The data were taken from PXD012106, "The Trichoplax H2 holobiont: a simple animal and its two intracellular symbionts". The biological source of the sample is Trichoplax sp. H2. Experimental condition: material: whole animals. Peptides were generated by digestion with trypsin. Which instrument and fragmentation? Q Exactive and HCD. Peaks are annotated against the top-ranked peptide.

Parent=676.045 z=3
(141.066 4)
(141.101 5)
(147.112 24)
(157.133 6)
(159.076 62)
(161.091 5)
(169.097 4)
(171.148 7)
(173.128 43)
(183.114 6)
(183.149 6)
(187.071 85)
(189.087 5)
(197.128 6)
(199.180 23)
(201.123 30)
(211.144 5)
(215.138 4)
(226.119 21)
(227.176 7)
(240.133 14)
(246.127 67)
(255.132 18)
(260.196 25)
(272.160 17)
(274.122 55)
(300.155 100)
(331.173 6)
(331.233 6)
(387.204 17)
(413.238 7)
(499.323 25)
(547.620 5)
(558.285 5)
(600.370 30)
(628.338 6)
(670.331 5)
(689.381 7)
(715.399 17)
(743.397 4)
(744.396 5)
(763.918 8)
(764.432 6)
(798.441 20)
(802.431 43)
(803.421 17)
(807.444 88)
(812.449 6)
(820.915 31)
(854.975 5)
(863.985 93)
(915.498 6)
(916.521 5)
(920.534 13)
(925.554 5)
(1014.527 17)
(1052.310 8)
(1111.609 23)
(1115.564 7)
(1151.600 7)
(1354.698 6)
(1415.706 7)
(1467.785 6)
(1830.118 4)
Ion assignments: int. PA-CO 141.101, y1 147.112, a2 159.076, int. PA 169.097, int. IS-CO 173.128, int. IS-H2O 183.114, int. PI-CO 183.149, b2 187.071, int. LI-CO 199.180, int. IS 201.123, int. PI 211.144, int. LI 227.176, int. PAA 240.133, y2 260.196, a3 272.160, b3 300.155, int. SSR 331.173, y3 331.233, b4 413.238, y5 499.323, y6 600.370, y7 715.399, b7 743.397, y16-H2O 2+ 798.441, y8 802.431, y16 2+ 807.444, y17-H2O 2+ 854.975, y17 2+ 863.985, y18 2+ 920.534, b11 1111.609
Interpretation: DALISSRPISALSDTPAAIK
Posterior probability: 0.99
Theoretical neutral mass: 2025.1106 Da
Intensity explained: 68%
Protein: Aminopeptidase (TRIADDRAFT_36517, B3S7T8)
Order taken from the database: D1-A2, S5-R7, P8-A11, P16-A17